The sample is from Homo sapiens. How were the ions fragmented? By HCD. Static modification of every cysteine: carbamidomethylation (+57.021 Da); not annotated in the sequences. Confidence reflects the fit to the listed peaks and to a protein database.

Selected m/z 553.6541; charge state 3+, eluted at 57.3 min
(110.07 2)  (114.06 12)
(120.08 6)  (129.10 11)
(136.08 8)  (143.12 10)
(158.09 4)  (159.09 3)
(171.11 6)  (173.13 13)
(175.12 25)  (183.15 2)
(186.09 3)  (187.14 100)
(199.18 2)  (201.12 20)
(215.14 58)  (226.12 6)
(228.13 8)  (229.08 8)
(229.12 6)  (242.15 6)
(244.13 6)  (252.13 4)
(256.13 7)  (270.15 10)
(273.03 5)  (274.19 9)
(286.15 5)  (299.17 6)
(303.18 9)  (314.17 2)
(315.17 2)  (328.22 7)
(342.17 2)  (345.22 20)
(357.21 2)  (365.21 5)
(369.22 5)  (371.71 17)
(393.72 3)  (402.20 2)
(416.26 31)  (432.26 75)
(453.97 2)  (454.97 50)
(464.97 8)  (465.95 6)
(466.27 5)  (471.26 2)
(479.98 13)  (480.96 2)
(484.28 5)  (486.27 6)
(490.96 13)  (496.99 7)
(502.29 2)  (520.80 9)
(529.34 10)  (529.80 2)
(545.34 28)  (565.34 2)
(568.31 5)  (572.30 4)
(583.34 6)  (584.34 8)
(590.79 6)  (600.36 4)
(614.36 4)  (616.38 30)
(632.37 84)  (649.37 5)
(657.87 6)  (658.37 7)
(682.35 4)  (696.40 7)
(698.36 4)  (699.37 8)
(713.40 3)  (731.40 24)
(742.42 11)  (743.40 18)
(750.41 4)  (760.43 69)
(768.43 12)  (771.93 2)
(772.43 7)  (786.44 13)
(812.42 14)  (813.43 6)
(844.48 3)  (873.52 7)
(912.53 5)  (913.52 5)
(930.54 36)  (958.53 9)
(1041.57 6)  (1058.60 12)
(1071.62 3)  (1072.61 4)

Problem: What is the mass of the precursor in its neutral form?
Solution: Take the m/z, subtract 1.00728, multiply what remains by 3, and you get 1657.940 Da.

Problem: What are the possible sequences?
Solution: TLLSSVQGLQSISGLR - confident

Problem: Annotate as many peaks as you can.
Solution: 175.12 [y1]; 345.22 [y3]; 432.26 [y4]; 545.34 [y5]; 632.37 [y6]; 760.43 [y7]; 873.52 [y8]; 930.54 [y9]; 1058.60 [y10]; 529.80 [y10^2]; 215.14 [b2]; 328.22 [b3]; 502.29 [b5]; 786.44 [b8]; 158.09 [y1-NH3]; 614.36 [y6-H2O]; 742.42 [y7-H2O]; 743.40 [y7-NH3]; 371.71 [y7-H2O^2]; 912.53 [y9-H2O]; 913.52 [y9-NH3]; 1041.57 [y10-NH3]; 520.80 [y10-H2O^2]; 484.28 [b5-H2O]; 583.34 [b6-H2O]; 768.43 [b8-H2O]; 187.14 [a2]; 143.12 [int GL-CO]; 171.11 [int GL]; 173.13 [int LS-CO]; 186.09 [int QG]; 201.12 [int LS]; 228.13 [int VQ]; 242.15 [int LQ]; 299.17 [int QGL]; 315.17 [int SVQ]; 402.20 [int SSVQ]

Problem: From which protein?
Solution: Trafficking protein particle complex subunit 13 (TRAPPC13, A5PLN9), residues 373 to 388.